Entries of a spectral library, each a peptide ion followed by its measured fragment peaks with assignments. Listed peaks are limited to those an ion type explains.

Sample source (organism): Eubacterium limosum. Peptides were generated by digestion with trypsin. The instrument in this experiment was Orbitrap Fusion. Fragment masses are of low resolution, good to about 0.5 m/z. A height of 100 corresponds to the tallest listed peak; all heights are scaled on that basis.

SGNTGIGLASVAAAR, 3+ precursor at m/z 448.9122
246.29 13 y2
287.82 10 y6(2+)
317.34 39 y3
323.28 5 y7(2+)
350.92 5 b8(2+)
360.26 6 b4
386.55 27 b9(2+)
388.37 100 y4
389.35 19 y4+i
399.29 8 b5-H2O
408.37 11 y9(2+)
429.81 10 b10(2+)
465.08 14 y10(2+)
470.35 76 b11-H2O(2+) or y5-NH3
479.29 30 b11(2+)
487.37 15 y5
506.05 9 b12-H2O(2+)
514.77 41 b12(2+)
530.26 10 b6
541.43 8 b13-H2O(2+)
550.49 20 b13(2+)
574.37 21 y6
575.35 5 y6+i
586.09 6 b14(2+)
645.41 7 y7
700.40 7 b8
771.45 7 b9
858.47 5 b10
Estimated confidence: 0.99